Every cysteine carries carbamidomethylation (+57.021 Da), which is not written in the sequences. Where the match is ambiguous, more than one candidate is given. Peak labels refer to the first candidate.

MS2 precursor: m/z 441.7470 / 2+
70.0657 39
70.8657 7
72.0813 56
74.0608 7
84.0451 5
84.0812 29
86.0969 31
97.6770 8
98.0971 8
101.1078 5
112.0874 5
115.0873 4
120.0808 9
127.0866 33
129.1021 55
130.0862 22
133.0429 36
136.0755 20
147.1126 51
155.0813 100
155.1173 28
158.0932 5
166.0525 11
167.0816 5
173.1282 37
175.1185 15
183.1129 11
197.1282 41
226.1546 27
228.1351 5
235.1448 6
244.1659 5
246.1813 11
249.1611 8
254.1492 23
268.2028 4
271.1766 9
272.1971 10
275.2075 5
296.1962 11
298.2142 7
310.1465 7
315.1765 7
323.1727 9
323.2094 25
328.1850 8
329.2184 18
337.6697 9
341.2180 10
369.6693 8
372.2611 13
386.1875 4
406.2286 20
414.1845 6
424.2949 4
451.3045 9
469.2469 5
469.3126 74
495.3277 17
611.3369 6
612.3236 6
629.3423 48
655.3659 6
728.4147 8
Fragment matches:
147.1126,y1 +K
275.2075,y2 +K
372.2611,y3 +P
469.3126,y4 +P
629.3423,y5 +C
315.1765,y5^2
728.4147,y6 +V
155.0813,b2 +(+26.02)-AG
254.1492,b3 +V
414.1845,b4 +C
129.1021,y1-H2O
130.0862,y1-NH3
451.3045,y4-H2O
612.3236,y5-NH3
127.0866,a2
226.1546,a3
386.1875,a4
323.2094,internal PPK
70.0657,Imm-P
72.0813,Imm-V
84.0812,Imm-K-NH3
101.1078,Imm-K
133.0429,Imm-C(cam)
Likeliest peptide: (+26.02)-AGVCPPKK (65%); none of these (35%)
Precursor neutral mass: 881.479 Da

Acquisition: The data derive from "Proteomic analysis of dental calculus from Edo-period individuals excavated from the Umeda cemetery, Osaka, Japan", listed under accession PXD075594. The sample originates from Homo sapiens. enzyme=trypsin. Fragmentation by HCD; spectra measured on Q Exactive Plus.